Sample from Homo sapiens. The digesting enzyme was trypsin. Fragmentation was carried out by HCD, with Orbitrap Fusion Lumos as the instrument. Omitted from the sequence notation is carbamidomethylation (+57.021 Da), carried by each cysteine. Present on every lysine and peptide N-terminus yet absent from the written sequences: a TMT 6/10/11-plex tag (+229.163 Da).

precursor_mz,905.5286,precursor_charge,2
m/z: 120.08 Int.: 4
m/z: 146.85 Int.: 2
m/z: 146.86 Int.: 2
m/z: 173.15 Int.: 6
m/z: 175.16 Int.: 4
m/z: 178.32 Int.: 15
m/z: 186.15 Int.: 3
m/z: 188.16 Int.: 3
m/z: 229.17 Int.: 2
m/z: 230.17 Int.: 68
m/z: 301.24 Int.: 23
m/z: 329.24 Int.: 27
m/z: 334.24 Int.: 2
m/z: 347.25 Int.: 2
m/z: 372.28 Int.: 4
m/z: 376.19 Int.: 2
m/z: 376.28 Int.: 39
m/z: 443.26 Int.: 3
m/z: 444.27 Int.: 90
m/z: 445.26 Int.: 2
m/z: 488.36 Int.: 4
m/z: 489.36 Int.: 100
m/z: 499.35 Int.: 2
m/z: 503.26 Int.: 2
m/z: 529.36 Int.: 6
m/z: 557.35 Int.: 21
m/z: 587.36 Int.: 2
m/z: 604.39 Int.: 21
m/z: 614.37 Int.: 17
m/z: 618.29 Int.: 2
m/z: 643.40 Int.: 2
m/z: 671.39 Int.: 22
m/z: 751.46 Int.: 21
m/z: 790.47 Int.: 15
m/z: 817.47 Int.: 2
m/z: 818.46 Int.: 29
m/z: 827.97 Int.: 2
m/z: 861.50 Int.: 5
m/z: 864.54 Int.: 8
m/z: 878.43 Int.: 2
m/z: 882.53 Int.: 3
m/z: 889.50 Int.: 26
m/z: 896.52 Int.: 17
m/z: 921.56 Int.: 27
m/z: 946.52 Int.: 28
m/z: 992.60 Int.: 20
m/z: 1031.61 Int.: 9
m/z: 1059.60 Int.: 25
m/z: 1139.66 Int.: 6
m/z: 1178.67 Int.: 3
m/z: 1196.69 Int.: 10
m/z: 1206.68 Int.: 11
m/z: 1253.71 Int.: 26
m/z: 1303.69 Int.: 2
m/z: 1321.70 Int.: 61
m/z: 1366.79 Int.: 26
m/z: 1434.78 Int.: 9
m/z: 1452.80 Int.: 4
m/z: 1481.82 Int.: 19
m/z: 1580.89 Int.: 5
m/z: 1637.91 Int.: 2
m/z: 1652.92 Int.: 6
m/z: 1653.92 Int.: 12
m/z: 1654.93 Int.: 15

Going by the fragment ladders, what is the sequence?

The 2+ precursor ion, m/z 905.5286, has neutral mass 1809.043 Da.

y ions: C-terminus first, starting mass water plus a proton (19.018):
y1 376.28: +357.26 = K(+229.16)
y2 489.36: +113.08 = L/I
y3 604.39: +115.03 = D
y4 751.46: +147.07 = F
y5 864.54: +113.08 = L/I
y6 921.56: +57.02 = G
y7 992.60: +71.04 = A
y8 1139.66: +147.06 = F
y9 1196.69: +57.03 = G
y10 1253.71: +57.02 = G
y11 1366.79: +113.08 = L/I
y12 1481.82: +115.03 = D
Difference between MH+ and the last y ion: 328.23 = V with the terminal +229.16

From a start of one proton (1.007), the b ions read from the N-terminal end:
b1 329.24: +328.23 = V with the terminal +229.16
b2 444.27: +115.03 = D
b3 557.35: +113.08 = L/I
b4 614.37: +57.02 = G
b5 671.39: +57.02 = G
b6 818.46: +147.07 = F
b7 889.50: +71.04 = A
b8 946.52: +57.02 = G
b9 1059.60: +113.08 = L/I
b10 1206.68: +147.08 = F
b11 1321.70: +115.02 = D
b12 1434.78: +113.08 = L/I
Between the last b ion and the whole peptide (MH+ - H2O): 357.26 = K(+229.16)

It matches VDLGGFAGLFDLK, which is 1809.044 Da by calculation. These steps cannot tell L from I.

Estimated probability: 99%
Annotated peaks: {"y2+": 489.36, "b2+": 444.27, "tag ion": 230.17, "b11+": 1321.70, "y1+": 376.28, "b6+": 818.46, "b8+": 946.52, "y6+": 921.56, "b1+": 329.24, "b7+": 889.50, "y10+": 1253.71, "y11+": 1366.79, "b9+": 1059.60, "a1+": 301.24, "b5+": 671.39, "y4+": 751.46, "y3+": 604.39, "b3+": 557.35, "y7+": 992.60, "y12+": 1481.82, "prec-H2O++": 896.52, "b4+": 614.37, "a6+": 790.47, "b10+": 1206.68, "y9+": 1196.69, "b12+": 1434.78, "a9+": 1031.61, "y5+": 864.54, "a3+": 529.36, "y8+": 1139.66, "a7+": 861.50, "F immonium": 120.08, "y9-H2O+": 1178.67, "b11-H2O+": 1303.69, "a5+": 643.40, "y3-NH3+": 587.36}